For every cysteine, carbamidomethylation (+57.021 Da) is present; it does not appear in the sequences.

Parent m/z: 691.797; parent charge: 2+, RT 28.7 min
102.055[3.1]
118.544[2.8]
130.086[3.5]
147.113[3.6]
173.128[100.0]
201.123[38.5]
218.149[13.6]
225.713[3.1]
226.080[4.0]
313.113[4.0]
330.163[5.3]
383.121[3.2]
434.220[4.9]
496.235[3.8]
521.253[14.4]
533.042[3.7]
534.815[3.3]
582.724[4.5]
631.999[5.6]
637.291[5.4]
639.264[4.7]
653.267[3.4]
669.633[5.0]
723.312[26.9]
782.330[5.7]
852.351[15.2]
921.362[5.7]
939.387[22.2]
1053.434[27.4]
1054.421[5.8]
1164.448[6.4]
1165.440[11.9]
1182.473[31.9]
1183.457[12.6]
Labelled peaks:
147.113: y_1
218.149: y_2
434.220: y_4
521.253: y_5
723.312: y_7
852.351: y_8
939.387: y_9
1053.434: y_10
1182.473: y_11
201.123: b_2
330.163: b_3
1165.440: b_11
130.086: y_1-NH3
921.362: y_9-H2O
1164.448: y_11-H2O
173.128: a_2
102.055: immonium E
Rank 1: SIENSESDSSEAK (0.99)
Formula: C53H87N15O28
Monoisotopic mass: 1381.5845 Da
Explained intensity: 81%
Protein: Telomere-associated protein RIF1 (RIF1, Q5UIP0)
Location: 1548-1560
Species: Homo sapiens
Measured neutral mass: 1381.579 Da

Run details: This one is from Homo sapiens. Recorded for this sample: material: colorectal tissue, microdissected cells (FFPE); clinical group: adenoma. The fragmentation method was HCD.